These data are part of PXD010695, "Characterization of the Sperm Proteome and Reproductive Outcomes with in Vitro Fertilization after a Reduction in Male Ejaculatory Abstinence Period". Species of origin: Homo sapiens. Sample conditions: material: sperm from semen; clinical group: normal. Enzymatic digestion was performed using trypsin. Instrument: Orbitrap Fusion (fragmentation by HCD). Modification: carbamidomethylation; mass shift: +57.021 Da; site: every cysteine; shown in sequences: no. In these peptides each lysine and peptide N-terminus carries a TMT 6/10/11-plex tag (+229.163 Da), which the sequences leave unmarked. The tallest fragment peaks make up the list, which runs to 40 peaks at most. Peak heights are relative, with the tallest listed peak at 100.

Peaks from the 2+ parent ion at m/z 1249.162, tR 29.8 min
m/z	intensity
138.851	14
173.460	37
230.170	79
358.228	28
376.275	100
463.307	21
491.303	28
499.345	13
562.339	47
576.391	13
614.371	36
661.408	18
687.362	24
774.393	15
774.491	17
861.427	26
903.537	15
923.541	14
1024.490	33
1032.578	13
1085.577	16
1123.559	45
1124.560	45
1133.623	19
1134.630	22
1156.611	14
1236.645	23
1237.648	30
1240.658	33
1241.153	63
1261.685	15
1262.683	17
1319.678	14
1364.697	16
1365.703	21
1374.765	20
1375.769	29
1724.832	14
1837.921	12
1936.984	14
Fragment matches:
mz,ion
376.275,y1 +K
491.303,y2 +N[Deamidated]
562.339,y3 +A
661.408,y4 +V
774.491,y5 +L
903.537,y6 +E
1032.578,y7 +E
1133.623,y8 +T
1261.685,y9 +Q
1374.765,y10 +L
358.228,b1 +Q
687.362,b5
774.393,b6 +S
861.427,b7 +S
1024.490,b8 +Y
1123.559,b9 +V
1236.645,b10 +L
1364.697,b11 +Q
1240.658,prec-17(2+)
230.170,cleaved tag
1124.560,b9+i
1134.630,y8+i
1237.648,b10+i
1241.153,prec-17(2+)+i
1262.683,y9+i
1365.703,b11+i
1375.769,y10+i
ID: QGGSQSSYVLQTEELVAN[Deamidated]K
Estimated confidence: 0.99
Monoisotopic mass: 2496.3113 Da; Intensity explained: 78%; Bond coverage: 15 of 18; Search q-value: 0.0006; Source protein: Semenogelin-1 (SEMG1, P04279); Position in protein: 187-205; Protein's organism: Homo sapiens; Neutral mass: 2496.309 Da; Order not shown by the fragments: G2-Q5